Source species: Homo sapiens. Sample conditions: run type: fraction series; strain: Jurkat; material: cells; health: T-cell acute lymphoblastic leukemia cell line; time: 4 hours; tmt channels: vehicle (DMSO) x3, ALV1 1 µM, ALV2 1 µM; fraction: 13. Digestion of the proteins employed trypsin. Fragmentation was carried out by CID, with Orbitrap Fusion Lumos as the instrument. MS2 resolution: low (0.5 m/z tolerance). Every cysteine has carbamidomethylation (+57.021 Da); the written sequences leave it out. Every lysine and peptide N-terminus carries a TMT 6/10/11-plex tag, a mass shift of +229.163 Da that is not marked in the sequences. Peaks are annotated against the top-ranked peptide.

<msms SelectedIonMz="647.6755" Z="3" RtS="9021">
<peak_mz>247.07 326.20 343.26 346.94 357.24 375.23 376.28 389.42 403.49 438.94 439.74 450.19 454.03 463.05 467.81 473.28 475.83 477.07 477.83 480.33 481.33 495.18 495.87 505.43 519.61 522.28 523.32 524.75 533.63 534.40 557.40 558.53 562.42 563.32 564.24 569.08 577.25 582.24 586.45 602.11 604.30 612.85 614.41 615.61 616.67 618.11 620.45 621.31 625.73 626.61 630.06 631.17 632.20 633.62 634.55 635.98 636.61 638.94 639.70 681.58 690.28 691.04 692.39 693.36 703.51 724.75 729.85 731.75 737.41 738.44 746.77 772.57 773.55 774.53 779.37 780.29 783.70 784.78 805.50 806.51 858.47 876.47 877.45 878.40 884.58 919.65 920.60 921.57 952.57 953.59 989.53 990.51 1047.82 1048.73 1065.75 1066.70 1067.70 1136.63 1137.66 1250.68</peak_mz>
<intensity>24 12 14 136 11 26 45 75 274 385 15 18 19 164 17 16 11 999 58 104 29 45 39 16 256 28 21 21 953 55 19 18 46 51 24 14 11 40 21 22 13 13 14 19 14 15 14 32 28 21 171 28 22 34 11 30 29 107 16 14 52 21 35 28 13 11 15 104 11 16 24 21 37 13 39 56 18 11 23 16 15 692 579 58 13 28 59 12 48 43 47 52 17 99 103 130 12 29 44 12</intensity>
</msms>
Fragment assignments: 346.94 = b4++ or y5++; 403.49 = b5++; 438.94 = y7++; 477.07 = b6++; 480.33 = b2; 481.33 = b2 M+1; 533.63 = b7++; 563.32 = y4; 564.24 = y4 M+1; 731.75 = y12++; 779.37 = y6; 805.50 = b5; 876.47 = y7; 952.57 = b6; 989.53 = y8; 1065.75 = b7; 1136.63 = y9
Assignment: LHPDIFLPSEICDR
Assignment confidence: 98%
Precursor error: +0.9 ppm
Bond coverage: 6 of 13
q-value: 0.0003
Protein match: Protein zer-1 homolog (ZER1, Q7Z7L7)
Location: 36-49
Precursor neutral mass: 1940.005 Da
Stretches of unproven order: L1-H2, P3-I5, S9-E10, I11-R14